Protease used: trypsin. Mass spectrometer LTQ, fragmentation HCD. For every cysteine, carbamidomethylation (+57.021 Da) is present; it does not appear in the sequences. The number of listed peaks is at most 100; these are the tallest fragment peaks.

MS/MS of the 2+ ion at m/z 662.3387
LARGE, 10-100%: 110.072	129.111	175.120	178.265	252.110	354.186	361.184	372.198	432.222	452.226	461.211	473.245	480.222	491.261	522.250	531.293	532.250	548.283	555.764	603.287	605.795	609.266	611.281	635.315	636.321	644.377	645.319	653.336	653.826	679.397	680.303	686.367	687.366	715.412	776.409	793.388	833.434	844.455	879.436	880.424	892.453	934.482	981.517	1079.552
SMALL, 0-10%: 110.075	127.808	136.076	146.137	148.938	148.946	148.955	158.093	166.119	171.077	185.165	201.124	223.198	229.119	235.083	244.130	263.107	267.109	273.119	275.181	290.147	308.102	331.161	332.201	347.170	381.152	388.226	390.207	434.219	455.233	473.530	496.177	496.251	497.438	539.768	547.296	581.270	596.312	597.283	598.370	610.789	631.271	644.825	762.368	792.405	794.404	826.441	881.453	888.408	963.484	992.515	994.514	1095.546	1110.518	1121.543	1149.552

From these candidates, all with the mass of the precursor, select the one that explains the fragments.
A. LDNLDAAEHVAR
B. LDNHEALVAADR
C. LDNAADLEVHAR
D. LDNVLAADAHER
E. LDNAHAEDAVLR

B fits best. How many b and y ions does each candidate match? 9 for A, 21 for B, 9 for C, 8 for D and 8 for E.

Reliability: 99%
Marked peaks: y1 +R (175.12), y2 +D (290.15), y3 +A (361.18), y4 +A (432.22), y5 +V (531.29), y6 +L (644.38), y7 +A (715.41), y8 +E (844.46), y9 +H (981.52), y9^2 (491.26), y10 +N (1095.55), y10^2 (548.28), y11^2 +D (605.80), b2 +LD (229.12), b4 +NH (480.22), b5 +E (609.27), b6 +A (680.30), b7 +L (793.39), b8 +V (892.45), b9 +A (963.48), b11 +AD (1149.55), y1-17 (158.09), y2-17 (273.12), y8-18 (826.44), y10-17^2 (539.77), y11-17^2 (597.28), b9-18^2 (473.25), a2 (201.12), a4 (452.23), a5 (581.27), precursor-18^2 (653.34), precursor-17^2 (653.83), NH internal (252.11), HE internal (267.11), NHE internal (381.15), DNHE internal (496.18), immonium H (110.07)